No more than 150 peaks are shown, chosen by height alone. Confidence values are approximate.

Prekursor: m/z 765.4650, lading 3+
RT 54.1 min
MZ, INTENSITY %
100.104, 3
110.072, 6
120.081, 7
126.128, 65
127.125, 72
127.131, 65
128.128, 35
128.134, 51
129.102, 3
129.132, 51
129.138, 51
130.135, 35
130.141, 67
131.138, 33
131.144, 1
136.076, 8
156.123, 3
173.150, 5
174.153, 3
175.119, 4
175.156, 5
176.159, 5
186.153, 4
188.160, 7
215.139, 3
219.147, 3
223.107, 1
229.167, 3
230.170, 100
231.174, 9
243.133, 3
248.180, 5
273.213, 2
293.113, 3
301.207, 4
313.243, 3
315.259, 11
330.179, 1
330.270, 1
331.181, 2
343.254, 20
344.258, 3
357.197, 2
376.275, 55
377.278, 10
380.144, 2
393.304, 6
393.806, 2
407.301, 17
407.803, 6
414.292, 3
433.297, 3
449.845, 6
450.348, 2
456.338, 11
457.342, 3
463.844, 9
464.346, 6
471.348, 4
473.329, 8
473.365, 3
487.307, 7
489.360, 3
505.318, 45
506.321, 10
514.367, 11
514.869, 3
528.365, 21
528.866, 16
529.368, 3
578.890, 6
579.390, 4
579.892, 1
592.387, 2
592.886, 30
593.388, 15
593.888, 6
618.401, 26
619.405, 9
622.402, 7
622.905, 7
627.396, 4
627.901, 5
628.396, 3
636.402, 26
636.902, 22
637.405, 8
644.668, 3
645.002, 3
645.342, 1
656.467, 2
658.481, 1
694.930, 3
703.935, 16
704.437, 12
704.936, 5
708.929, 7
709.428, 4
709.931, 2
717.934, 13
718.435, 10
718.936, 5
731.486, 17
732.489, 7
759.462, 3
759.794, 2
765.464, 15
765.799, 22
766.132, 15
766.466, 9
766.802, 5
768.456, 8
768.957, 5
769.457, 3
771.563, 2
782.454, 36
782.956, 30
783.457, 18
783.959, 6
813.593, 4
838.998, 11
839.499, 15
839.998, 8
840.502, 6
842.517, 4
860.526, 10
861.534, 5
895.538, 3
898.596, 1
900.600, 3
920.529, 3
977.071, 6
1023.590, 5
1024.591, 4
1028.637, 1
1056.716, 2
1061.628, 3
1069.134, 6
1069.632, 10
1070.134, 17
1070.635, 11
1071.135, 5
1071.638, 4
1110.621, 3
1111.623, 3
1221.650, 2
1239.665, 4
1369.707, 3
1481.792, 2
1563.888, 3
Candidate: [TMT6plex]-LLK[TMT6plex]LEESYELIEK[TMT6plex]
Match confidence: confident, 99%
Mods: a TMT 6/10/11-plex tag on the N-terminus, a TMT 6/10/11-plex tag on K3 and a TMT 6/10/11-plex tag on K13; Theoretical neutral mass: 2293.3753 Da; Mass error: -0.9 ppm; Explained intensity: 82%; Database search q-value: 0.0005; Source protein: Phospholipid-transporting ATPase IA (Atp8a1, P70704); Residues: 637-649; Protein's organism: Mus musculus; Precursor neutral mass: 2293.373 Da
What each peak is: reporter (126.128) | reporter (127.125) | reporter (127.131) | reporter (128.128) | reporter (128.134) | reporter (129.132) | reporter (129.138) | reporter (130.135) | reporter (130.141) | reporter (131.138) | reporter (131.144) | imm. Y (136.076) | int LE-28 (215.139) | tag ion (230.170) | tag ion isotope (231.174) | int LE (243.133) | int YE (293.113) | a1 (315.259) | b1 (343.254) | b1 isotope (344.258) | y1 (376.275) | y1 isotope (377.278) | int ESY (380.144) | b3^2 (407.301) | b3^2 isotope (407.803) | b2 (456.338) | b2 isotope (457.342) | b4^2 (463.844) | b4^2 isotope (464.346) | int LK[TMT6plex] (471.348) | y2-18 (487.307) | y2 (505.318) | y2 isotope (506.321) | b5^2 (528.365) | b5^2 isotope (528.866) | b5^2 2nd isotope (529.368) | b6^2 (592.886) | b6^2 isotope (593.388) | b6^2 2nd isotope (593.888) | y3 (618.401) | y3 isotope (619.405) | b7-18^2 (627.396) | b7-18^2 isotope (627.901) | b7^2 (636.402) | b7^2 isotope (636.902) | b7^2 2nd isotope (637.405) | b8-18^2 (708.929) | b8-18^2 isotope (709.428) | b8-18^2 2nd isotope (709.931) | b8^2 (717.934) | b8^2 isotope (718.435) | b8^2 2nd isotope (718.936) | y4 (731.486) | y4 isotope (732.489) | p-18^3 (759.462) | p-18^3 isotope (759.794) | p^3 (765.464) | p^3 isotope (765.799) | p^3 2nd isotope (766.132) | p^3 3rd isotope (766.466) | b9^2 (782.454) | b9^2 isotope (782.956) | b9^2 2nd isotope (783.457) | b9^2 3rd isotope (783.959) | b3 (813.593) | b10^2 (838.998) | b10^2 isotope (839.499) | b10^2 2nd isotope (839.998) | b10^2 3rd isotope (840.502) | y5-18 (842.517) | y5 (860.526) | y5 isotope (861.534) | b11^2 (895.538) | y6 (1023.590) | y6 isotope (1024.591) | y7 (1110.621) | y7 isotope (1111.623) | y8-18 (1221.650) | y8 (1239.665) | y10 (1481.792) | b9 (1563.888)

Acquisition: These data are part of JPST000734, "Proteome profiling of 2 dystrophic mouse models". Organism of origin: Mus musculus. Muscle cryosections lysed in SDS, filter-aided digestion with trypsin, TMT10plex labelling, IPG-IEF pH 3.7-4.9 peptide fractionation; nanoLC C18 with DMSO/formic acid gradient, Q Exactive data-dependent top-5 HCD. The sample: strain: C57BL/6 background; material: tibialis anterior muscle; health: mixed: healthy and Duchenne muscular dystrophy models; multiplexed genotypes: wild type, mdx, mdx52 (3 mice each); fraction: IEF fraction 57. Digestion of the proteins employed trypsin. The peptide ions were fragmented by HCD; the mass spectrometer was Q Exactive.